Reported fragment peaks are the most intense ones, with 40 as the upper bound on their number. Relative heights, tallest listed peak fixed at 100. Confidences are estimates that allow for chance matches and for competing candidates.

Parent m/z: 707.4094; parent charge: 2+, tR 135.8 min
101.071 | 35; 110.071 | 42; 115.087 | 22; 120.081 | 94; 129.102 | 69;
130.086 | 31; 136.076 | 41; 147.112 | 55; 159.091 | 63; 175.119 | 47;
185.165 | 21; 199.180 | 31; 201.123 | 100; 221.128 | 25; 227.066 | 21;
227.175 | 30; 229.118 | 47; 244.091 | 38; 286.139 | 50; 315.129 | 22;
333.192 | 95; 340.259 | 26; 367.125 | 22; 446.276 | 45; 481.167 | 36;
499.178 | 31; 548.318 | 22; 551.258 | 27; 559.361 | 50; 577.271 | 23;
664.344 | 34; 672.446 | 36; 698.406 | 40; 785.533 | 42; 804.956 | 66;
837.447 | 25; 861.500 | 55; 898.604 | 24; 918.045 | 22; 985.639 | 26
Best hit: QDANSLLILLWK, confident
PTMs: none; Chemical formula: C66H108N16O18; Mass error: +1.1 ppm; Intensity explained: 57%; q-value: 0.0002; Protein's organism: Mus musculus; Precursor neutral mass: 1412.804 Da; Order taken from the database: Q1-D2
Ion assignments:
101.071 | 35 = a1; 110.071 | 42 = ?; 115.087 | 22 = ?; 120.081 | 94 = ?; 129.102 | 69 = y1-H2O;
130.086 | 31 = y1-NH3; 136.076 | 41 = ?; 147.112 | 55 = y1; 159.091 | 63 = W immonium; 175.119 | 47 = ?;
185.165 | 21 = ?; 199.180 | 31 = internal-LL-CO; 201.123 | 100 = internal-SL; 221.128 | 25 = ?; 227.066 | 21 = b2-NH3;
227.175 | 30 = internal-LL; 229.118 | 47 = ?; 244.091 | 38 = b2; 286.139 | 50 = ?; 315.129 | 22 = b3;
333.192 | 95 = y2; 340.259 | 26 = internal-LLI; 367.125 | 22 = ?; 446.276 | 45 = y3; 481.167 | 36 = ?;
499.178 | 31 = b5-NH3; 548.318 | 22 = ?; 551.258 | 27 = ?; 559.361 | 50 = y4; 577.271 | 23 = ?;
664.344 | 34 = ?; 672.446 | 36 = y5; 698.406 | 40 = parent-H2O^2; 785.533 | 42 = y6; 804.956 | 66 = ?;
837.447 | 25 = b8-H2O; 861.500 | 55 = ?; 898.604 | 24 = y7; 918.045 | 22 = ?; 985.639 | 26 = y8

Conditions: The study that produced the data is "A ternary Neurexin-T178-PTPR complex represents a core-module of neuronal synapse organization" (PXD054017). Species listed for the study: Mus musculus and Rattus norvegicus. Recorded for this sample: material: brain membrane fraction; treatment: none (input membranes); method: Q Exactive HF-X, HCD top25. The protease here was trypsin. Dissociation method: HCD.